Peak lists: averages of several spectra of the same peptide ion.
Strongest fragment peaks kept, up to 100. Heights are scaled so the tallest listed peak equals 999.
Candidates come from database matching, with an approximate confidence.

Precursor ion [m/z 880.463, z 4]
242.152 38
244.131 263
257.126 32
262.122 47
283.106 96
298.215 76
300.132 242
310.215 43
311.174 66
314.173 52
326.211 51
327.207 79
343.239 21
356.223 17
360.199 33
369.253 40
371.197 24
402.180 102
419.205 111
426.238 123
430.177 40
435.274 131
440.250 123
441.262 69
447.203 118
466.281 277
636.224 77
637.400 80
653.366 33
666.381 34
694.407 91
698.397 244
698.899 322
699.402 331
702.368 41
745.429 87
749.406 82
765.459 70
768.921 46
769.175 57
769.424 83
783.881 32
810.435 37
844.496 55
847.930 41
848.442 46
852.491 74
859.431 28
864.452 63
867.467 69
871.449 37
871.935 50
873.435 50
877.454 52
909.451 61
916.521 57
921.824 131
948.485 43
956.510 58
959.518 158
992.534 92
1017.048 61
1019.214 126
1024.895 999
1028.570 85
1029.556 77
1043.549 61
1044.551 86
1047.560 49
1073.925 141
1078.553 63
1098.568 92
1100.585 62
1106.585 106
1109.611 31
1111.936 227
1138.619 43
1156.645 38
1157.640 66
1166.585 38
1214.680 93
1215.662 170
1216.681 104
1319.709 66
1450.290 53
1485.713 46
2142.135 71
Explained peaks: {"b3-NH3": 283.106, "b3": 300.132, "internal PVL": 310.215, "a4": 419.205, "b4-NH3": 430.177, "y3": 435.274, "b4": 447.203, "y7^2+": 466.281, "y22^3+": 867.467, "y23^3+": 921.824, "y24^3+": 959.518, "y25^3+": 992.534, "y26^3+": 1024.895, "y8-H2O": 1028.570, "y8-NH3": 1029.556, "y27^3+": 1073.925, "y28^3+": 1111.936}
Candidate peptides:
1. GQNFPVLYNQLPDRNAIVFATNDKRPDFLR - 90%
PTMs: none; Monoisotopic mass: 3517.8219 Da; Matched intensity: 37%; Bond coverage: 9 of 29; From protein: Cyclic di-GMP-binding protein (bcsB, P37652); Residues: 262-291; Taxon: Escherichia coli

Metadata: Organism of origin: Escherichia coli. The technique used to fragment the peptides was HCD.